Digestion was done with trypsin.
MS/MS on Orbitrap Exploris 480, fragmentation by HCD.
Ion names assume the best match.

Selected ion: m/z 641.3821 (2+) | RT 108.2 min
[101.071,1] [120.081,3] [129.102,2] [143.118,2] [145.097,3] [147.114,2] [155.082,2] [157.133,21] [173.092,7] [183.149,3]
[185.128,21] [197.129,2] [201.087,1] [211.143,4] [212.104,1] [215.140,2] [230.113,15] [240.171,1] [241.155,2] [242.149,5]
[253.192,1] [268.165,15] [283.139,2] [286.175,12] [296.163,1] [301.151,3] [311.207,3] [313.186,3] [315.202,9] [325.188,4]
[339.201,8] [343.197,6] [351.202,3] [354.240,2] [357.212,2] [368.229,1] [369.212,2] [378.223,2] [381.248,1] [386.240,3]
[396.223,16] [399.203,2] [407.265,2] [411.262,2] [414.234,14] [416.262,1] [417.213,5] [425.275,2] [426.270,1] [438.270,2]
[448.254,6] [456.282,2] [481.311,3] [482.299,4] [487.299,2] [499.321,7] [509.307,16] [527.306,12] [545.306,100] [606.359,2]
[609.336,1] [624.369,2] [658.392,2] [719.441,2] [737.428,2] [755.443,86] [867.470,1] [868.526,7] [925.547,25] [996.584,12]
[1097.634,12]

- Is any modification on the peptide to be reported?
  No, nothing to report.

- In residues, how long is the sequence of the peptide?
  A total of 13 residues.

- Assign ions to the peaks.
  y5 (545.306) | y7 (755.443) | y9 (925.547) | a2 (157.133) | b2 (185.128) | b5-H2O (396.223) | b6-H2O (509.307) | internal TAG (230.113) | b3-H2O (268.165) | b5 (414.234) | y11 (1097.634) | b3 (286.175) | y10 (996.584) | b4-H2O (339.201) | y8 (868.526) | internal TA (173.092) | y4 (448.254) | internal LTAG (343.197) | internal AGL (242.149) | internal LP (211.143) | a5 (386.240) | imm F (120.081) | y3 (351.202) | internal LP-CO (183.149) | internal TA-CO (145.097) | y6 (658.392) | y1-H2O (129.102) | b4 (357.212) | internal LT (215.140) | internal PPGF (399.203) | b7-H2O (606.359) | y7 2+ (378.223) | b8-H2O (719.441) | b7 (624.369) | internal LT-H2O (197.129) | internal PG (155.082) | y1 (147.114) | internal GLPI (381.248) | internal TAG-H2O (212.104) | internal PIPPGF (609.336)

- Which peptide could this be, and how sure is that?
  ALTAGLPIPPGFK - 99%

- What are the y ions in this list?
  y1, y3, y4, y5, y6, y7, y8, y9, y10 and y11.

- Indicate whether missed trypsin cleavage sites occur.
  No, none.